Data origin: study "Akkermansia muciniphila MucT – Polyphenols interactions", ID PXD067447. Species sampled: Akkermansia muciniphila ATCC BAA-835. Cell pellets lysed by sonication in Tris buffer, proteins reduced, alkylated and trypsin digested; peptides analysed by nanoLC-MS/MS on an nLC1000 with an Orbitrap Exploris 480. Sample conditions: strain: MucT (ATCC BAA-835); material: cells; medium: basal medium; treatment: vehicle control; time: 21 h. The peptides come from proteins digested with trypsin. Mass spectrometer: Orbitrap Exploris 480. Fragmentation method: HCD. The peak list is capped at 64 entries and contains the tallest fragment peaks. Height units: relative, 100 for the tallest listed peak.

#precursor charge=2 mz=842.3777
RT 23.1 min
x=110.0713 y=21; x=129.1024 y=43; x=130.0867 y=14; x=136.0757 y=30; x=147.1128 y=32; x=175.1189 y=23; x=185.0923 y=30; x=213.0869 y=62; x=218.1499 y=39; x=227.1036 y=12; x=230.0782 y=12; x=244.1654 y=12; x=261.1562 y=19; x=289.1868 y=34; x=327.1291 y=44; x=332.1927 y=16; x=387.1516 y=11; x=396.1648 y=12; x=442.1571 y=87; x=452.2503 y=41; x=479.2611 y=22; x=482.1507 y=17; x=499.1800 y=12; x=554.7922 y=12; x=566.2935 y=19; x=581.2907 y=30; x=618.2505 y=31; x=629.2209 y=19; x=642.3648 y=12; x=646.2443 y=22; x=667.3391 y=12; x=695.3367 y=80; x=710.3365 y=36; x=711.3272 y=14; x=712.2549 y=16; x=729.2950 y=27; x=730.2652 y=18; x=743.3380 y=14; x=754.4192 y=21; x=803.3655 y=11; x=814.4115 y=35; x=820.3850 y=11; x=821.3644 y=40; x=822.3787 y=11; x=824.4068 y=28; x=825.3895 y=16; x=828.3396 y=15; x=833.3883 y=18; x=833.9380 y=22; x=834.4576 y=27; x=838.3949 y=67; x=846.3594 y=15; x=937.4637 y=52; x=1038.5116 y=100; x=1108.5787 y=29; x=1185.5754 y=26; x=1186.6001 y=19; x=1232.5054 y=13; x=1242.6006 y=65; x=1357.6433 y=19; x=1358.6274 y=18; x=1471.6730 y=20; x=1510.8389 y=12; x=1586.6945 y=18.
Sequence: PDNDGFTVQEEYAAK
Confidence: secure, 99%
Calculated monoisotopic mass: 1682.7424 Da; Backbone bonds with an ion: 14 of 14; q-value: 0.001; Protein match: Uncharacterized protein (Amuc_1099, B2UR40); Residues: 134-148; Precursor neutral mass: 1682.741 Da; Termini: one end was not made by the enzyme
Marked peaks:
  1038.5116 y9
  442.1571 b4
  838.3949 y7
  1242.6006 y11
  213.0869 b2
  937.4637 y8
  327.1291 b3
  129.1024 y1-H2O
  452.2503 y4
  821.3644 y7-NH3
  218.1499 y2
  710.3365 y6
  289.1868 y3
  147.1128 y1
  618.2505 a6
  581.2907 y5
  136.0757 immonium Y
  185.0923 a2
  1185.5754 y10
  646.2443 b6
  1471.6730 y13
  629.2209 b6-NH3
  1586.6945 y14
  730.2652 b7-NH3
  482.1507 b5-NH3
  846.3594 b8
  130.0867 y1-NH3
  1232.5054 b11
  230.0782 DN internal
  499.1800 b5
  387.1516 QEE internal
  820.3850 y7-H2O